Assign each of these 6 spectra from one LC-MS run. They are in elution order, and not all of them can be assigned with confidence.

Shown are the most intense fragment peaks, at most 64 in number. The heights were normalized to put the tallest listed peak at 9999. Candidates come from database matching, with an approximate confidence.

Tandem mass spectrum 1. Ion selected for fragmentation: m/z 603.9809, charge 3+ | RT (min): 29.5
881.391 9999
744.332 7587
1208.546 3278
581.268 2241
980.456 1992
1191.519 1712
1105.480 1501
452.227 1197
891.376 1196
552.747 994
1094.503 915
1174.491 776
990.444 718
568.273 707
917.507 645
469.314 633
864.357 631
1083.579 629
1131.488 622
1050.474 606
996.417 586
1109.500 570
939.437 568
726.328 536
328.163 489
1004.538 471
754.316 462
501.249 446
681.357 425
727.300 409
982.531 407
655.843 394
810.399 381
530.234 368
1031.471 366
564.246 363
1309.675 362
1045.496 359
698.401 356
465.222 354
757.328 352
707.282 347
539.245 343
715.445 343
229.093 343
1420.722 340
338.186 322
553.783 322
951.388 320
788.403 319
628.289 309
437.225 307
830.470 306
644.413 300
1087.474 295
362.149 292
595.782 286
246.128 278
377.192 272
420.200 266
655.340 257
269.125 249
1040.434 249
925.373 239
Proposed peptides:
1. C(pam)VVQPETGDLNNPPKK	90%
Chemical formula: C77H128N22O26S
Labelled peaks: a2+ (246.128), y4+ (469.314), b4+ (501.249), y12++ (655.340), y12++ isotope (655.843), y9+ (982.531), y10+ (1083.579), y12+ (1309.675)

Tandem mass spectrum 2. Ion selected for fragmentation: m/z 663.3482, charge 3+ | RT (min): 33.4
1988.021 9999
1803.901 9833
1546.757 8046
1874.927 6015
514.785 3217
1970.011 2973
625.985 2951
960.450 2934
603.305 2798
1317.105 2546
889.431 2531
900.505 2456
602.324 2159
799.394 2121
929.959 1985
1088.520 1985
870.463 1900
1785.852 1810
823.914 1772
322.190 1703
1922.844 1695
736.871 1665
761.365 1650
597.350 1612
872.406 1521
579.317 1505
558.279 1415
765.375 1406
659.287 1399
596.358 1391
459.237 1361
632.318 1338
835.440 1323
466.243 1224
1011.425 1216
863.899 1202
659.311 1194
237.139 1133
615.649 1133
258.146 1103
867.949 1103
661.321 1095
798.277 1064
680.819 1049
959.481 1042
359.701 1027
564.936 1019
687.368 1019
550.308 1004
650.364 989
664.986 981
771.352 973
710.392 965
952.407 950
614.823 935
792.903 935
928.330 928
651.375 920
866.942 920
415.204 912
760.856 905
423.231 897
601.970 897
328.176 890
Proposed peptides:
1. LAASVHALHQAQEDELQK	99%
Chemical formula: C85H138N26O29
Labelled peaks: y2-NH3+ (258.146), b10++ (514.785), b11++ (550.308), b6+ (579.317), y16+++ (601.970), y5+ (632.318), b7+ (650.364), y11-NH3++ (661.321), y6+ (761.365), y13-NH3++ (765.375), y15++ (866.942), y7-NH3+ (872.406), y7+ (889.431), b9+ (900.505), y8+ (960.450), y9+ (1088.520), y13+ (1546.757), y16+ (1803.901), y17+ (1874.927), parent+ (1988.021)

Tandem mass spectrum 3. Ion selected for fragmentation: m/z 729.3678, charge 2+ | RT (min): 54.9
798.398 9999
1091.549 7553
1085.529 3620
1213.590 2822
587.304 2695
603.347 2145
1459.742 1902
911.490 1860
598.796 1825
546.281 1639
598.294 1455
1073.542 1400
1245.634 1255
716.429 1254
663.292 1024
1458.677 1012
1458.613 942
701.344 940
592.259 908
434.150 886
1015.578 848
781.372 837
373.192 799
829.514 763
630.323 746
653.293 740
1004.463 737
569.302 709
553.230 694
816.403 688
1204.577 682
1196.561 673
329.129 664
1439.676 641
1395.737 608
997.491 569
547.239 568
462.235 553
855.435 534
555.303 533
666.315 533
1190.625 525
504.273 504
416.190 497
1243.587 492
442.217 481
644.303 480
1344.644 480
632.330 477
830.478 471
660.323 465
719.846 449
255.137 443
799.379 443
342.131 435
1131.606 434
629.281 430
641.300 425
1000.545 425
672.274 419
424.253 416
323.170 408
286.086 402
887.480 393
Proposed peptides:
1. LMQC(pam)LPNPEDVK	99%
Chemical formula: C62H104N16O20S2
Labelled peaks: internal PED (342.131), b3+ (373.192), b4+ (547.239), internal PNPED (553.230), y5-H2O+ (569.302), y5+ (587.304), y10-H2O++ (598.294), y10-NH3++ (598.796), a5+ (632.330), b5+ (660.323), y6+ (701.344), y7-NH3+ (781.372), y7+ (798.398), y8+ (911.490), y9+ (1085.529), y10-NH3+ (1196.561), y10+ (1213.590), y11+ (1344.644)
Likely also present: VLDDGELLVQQTK (2+, m/z 729.41): y5+ (603.347), b6+ (629.281), y6+ (716.429), y7+ (829.514), y9+ (1015.578), y11+ (1245.634)

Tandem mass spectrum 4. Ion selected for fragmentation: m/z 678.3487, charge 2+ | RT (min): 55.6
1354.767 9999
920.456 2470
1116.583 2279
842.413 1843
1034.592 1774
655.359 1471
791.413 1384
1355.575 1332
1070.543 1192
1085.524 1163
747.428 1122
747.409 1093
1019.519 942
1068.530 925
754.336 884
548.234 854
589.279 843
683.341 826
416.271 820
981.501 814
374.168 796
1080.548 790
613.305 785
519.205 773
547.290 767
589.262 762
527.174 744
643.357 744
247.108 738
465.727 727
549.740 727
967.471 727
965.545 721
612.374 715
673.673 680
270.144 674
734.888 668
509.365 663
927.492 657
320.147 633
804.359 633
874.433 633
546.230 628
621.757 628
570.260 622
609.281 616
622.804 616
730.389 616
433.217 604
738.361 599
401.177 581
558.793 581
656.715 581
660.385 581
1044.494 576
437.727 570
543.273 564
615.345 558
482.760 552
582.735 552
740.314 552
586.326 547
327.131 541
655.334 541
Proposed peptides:
1. STVSSFSLDSVAR	90%
Chemical formula: C57H94N16O22
Labelled peaks: b3-H2O+ (270.144), y5+ (547.290), b6+ (609.281), y7+ (747.409), y9+ (981.501), y10+ (1068.530)

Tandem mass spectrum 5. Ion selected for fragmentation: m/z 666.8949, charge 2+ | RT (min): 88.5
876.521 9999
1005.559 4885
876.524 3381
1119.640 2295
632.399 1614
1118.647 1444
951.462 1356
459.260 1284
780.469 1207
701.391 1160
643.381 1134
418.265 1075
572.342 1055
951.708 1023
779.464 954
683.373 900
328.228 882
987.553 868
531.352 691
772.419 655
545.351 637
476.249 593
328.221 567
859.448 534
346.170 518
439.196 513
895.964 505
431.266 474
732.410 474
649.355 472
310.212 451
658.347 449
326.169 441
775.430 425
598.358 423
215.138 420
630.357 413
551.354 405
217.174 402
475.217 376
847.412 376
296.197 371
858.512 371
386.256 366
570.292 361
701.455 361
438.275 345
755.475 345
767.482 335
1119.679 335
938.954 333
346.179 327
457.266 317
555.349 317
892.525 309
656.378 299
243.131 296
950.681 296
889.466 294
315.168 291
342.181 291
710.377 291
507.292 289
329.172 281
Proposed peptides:
1. TLIEPFTLLASK	99%
Chemical formula: C63H105N13O18
Labelled peaks: b2+ (215.138), b3-H2O+ (310.212), b3+ (328.221), internal PFT (346.179), y4+ (418.265), b4+ (457.266), internal PFTL (459.260), internal EPFT (475.217), y5+ (531.352), internal PFTLL (572.342), y6+ (632.399), internal PFTLLA (643.381), b6-H2O+ (683.373), b6+ (701.391), y7+ (779.464), y8-H2O+ (858.512), y8+ (876.521), y9-H2O+ (987.553), y9+ (1005.559), y10+ (1118.647)

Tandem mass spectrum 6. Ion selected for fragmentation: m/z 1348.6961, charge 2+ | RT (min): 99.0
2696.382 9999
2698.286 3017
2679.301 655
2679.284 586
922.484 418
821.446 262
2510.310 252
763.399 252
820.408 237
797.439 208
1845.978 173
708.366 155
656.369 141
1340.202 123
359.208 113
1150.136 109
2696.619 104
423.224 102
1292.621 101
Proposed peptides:
1. GEPDPIVLTPGTYGLSNALLETPWR	60%
2. other	40%
Labelled peaks: b7+ (708.366), b8+ (821.446), b9+ (922.484), parent-NH3++ (1340.202), y23+ (2510.310), parent+ (2696.382)

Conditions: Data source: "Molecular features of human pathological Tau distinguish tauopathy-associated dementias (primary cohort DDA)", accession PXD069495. Sample organism: Homo sapiens. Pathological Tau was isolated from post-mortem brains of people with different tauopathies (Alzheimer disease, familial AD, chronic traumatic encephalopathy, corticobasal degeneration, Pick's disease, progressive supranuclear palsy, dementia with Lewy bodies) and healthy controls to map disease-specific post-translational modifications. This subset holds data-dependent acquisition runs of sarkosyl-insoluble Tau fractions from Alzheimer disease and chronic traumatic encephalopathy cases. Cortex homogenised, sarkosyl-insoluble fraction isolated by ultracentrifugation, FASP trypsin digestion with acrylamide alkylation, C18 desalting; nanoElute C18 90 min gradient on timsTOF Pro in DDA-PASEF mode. Recorded for this sample: material: cerebral cortex; clinical group: Alzheimer disease; extract: sarkosyl-insoluble fraction. Proteins were cut into peptides with trypsin. For these measurements the instrument was timsTOF Pro.